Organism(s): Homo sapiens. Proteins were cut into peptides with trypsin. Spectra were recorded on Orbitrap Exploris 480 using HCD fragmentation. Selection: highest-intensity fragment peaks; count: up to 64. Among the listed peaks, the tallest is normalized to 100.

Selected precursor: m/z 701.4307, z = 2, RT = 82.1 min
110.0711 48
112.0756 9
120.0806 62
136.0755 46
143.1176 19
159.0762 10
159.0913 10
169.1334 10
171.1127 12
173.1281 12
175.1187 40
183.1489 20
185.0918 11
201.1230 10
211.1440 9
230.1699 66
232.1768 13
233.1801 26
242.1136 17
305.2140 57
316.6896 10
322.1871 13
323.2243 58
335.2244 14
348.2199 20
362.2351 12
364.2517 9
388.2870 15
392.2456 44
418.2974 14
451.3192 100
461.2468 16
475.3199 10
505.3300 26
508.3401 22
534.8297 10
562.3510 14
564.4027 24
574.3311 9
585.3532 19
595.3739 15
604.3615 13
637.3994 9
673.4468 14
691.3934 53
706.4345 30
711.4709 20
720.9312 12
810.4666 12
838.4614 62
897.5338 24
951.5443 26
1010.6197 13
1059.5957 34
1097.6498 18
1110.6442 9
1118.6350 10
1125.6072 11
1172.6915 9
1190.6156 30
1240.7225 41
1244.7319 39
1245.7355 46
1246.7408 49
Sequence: [+304.2071]-SLGEFIK[+304.2071], firm, 99%
Precursor mass error: -4.0 ppm
Backbone bonds with an ion: 6 of 6
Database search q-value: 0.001
Species: Homo sapiens
Stretches of unproven order: none
Annotation:
* 120.0806 = immonium F
* 305.2140 = cleaved tag
* 364.2517 = a1
* 392.2456 = b1
* 451.3192 = y1
* 505.3300 = b2
* 562.3510 = b3
* 564.4027 = y2
* 691.3934 = b4
* 711.4709 = y3
* 810.4666 = a5
* 838.4614 = b5
* 897.5338 = y5
* 951.5443 = b6
* 1010.6197 = y6